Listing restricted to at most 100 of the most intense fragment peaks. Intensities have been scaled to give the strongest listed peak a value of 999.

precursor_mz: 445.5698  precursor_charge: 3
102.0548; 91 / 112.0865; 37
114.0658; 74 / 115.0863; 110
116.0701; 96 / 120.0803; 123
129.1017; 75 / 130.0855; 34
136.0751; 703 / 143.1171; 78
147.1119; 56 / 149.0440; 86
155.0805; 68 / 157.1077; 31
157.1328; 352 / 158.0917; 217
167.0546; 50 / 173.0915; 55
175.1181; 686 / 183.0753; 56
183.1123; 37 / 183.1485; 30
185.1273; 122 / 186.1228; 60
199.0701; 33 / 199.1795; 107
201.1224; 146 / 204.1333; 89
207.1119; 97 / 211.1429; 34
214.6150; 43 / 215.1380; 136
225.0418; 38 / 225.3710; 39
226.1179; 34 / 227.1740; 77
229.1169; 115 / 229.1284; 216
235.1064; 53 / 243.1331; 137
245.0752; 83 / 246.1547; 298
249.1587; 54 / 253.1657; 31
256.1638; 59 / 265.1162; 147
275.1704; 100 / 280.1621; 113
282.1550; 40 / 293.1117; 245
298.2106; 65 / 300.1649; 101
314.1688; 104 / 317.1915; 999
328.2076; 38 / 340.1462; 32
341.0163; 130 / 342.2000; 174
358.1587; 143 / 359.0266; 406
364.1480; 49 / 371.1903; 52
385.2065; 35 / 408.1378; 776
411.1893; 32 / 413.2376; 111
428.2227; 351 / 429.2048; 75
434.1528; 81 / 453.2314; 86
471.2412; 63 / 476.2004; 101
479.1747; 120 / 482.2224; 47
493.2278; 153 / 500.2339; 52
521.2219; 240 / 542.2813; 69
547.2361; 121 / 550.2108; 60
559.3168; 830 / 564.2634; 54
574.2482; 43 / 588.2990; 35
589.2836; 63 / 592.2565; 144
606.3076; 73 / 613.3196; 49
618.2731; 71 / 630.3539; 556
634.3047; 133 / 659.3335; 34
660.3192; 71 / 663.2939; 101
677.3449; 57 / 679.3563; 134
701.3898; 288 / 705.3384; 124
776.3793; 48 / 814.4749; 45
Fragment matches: {"175.1181": "y1 +R", "246.1547": "y2 +A", "317.1915": "y3 +A", "559.3168": "y5 +IE", "280.1621": "y5^2+", "630.3539": "y6 +A", "701.3898": "y7 +A", "814.4749": "y8 +L", "293.1117": "b2 +YE", "408.1378": "b3 +D", "521.2219": "b4 +L", "634.3047": "b5 +L", "705.3384": "b6 +A", "776.3793": "b7 +A", "157.1077": "y1-H2O", "158.0917": "y1-NH3", "229.1284": "y2-NH3", "300.1649": "y3-NH3", "428.2227": "y4-H2O", "429.2048": "y4-NH3", "214.6150": "y4-H2O^2+", "265.1162": "a2", "493.2278": "a4", "606.3076": "a5", "677.3449": "a6", "157.1328": "int. LA-CO", "185.1273": "int. LA", "199.1795": "int. LL-CO", "201.1224": "int. DL-CO", "215.1380": "int. IE-CO", "227.1740": "int. LL", "229.1169": "int. DL", "243.1331": "int. IE", "245.0752": "int. ED", "256.1638": "int. LAA", "298.2106": "int. LLA", "314.1688": "int. AIE", "340.1462": "int. EDL-H2O", "342.2000": "int. DLL", "358.1587": "int. EDL", "385.2065": "int. AAIE", "413.2376": "int. DLLA", "471.2412": "int. EDLL", "102.0548": "immonium E", "112.0865": "immonium R-NH3", "136.0751": "immonium Y"}
Suggested sequence: YEDLLAAIEAAR (almost certain, 99%)
Precursor error: -0.2 ppm

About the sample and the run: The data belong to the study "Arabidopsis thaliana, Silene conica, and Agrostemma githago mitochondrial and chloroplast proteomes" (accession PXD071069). Conditions of this sample: organism: Arabidopsis thaliana; strain: Col-0; material: purified chloroplasts from rosette leaves; time: about 9 weeks after sowing; medium: potting mix, short day (10 h light); extract: PreOmics iST lysis, S-trap tryptic digest. The digest was prepared with trypsin. The fragmentation method was HCD, and the measurements were made on Q Exactive HF.